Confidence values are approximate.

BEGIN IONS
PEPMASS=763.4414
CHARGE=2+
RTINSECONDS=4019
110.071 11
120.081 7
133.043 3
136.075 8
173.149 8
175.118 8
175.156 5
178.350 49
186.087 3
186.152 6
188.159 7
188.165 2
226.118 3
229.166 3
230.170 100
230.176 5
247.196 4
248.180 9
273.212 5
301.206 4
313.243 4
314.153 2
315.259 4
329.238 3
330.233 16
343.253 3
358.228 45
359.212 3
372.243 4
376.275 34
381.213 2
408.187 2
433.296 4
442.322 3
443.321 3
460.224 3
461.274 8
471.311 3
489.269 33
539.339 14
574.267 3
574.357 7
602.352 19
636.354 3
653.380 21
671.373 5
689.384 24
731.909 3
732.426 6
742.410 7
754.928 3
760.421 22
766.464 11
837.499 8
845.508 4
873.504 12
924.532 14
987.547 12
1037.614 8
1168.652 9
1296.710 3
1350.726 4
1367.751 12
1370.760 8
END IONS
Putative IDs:
1. (+229.16)-QMLSALNYK(+229.16) (very strong)
PTMs: a TMT 6/10/11-plex tag on the N-terminus and a TMT 6/10/11-plex tag on K9; Formula: C63[13C]8H118N14[15N]2O18S; Precursor error: -3.8 ppm; Bond coverage: 8 of 8; From protein: Protein mono-ADP-ribosyltransferase PARP14 (PARP14, Q460N5); Position in protein: 591-599; Protein's organism: Homo sapiens
Assigned peaks:
136.075 imm(Y)
230.170 tag ion
330.233 a1
358.228 b1
376.275 y1
461.274 a2
489.269 b2
539.339 y2
574.357 a3
602.352 b3
636.354 y3-NH3
653.380 y3
671.373 b4-H2O
689.384 b4
732.426 a5
742.410 b5-H2O
754.928 p-NH3²⁺
760.421 b5
766.464 y4
837.499 y5
845.508 a6
873.504 b6
924.532 y6
987.547 b7
1037.614 y7
1168.652 y8

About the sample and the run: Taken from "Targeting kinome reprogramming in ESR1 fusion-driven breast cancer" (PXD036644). Organisms in this study: Homo sapiens and Mus musculus. The sample: material: patient-derived xenograft tumor; clinical group: ER-positive breast cancer; fraction: 05. Proteolysis: trypsin. Mass spectrometer LTQ Orbitrap, fragmentation HCD.